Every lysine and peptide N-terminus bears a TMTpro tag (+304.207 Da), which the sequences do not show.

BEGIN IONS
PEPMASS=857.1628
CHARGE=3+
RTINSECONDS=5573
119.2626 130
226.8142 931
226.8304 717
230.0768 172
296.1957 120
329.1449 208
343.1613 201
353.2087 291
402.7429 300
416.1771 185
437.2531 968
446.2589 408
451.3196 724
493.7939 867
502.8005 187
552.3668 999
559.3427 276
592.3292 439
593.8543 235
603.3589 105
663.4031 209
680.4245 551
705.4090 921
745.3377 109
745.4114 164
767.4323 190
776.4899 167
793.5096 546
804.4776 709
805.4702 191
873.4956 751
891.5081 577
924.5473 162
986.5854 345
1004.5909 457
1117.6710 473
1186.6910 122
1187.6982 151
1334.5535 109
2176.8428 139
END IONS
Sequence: DTALVSLISVNDLMLQTK
P(correct): 99%
Elemental formula: C101[13C]14H199N23[15N]4O35S
Monoisotopic mass: 2568.4694 Da
Matched intensity: 58%
Bonds covered: 11 of 17
Order not fixed by the main ion series: D1-A3, S9-L13
Ions assigned: y1 = 451.3196 | y2 = 552.3668 | y3 = 680.4245 | y4 = 793.5096 | y5 = 924.5473 | b3 = 592.3292 | b4 = 705.4090 | b5 = 804.4776 | b6 = 891.5081 | b7 = 1004.5909 | b8 = 1117.6710 | y3-NH3 = 663.4031 | y4-NH3 = 776.4899 | b6-H2O = 873.4956 | b7-H2O = 986.5854 | b9-H2O = 1186.6910 | int ND = 230.0768 | int VND = 329.1449 | int NDL = 343.1613 | int SVND = 416.1771 | b9-H2O M+1 = 1187.6982

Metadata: Peptides were produced with trypsin as the protease. Spectra from Orbitrap Fusion Lumos.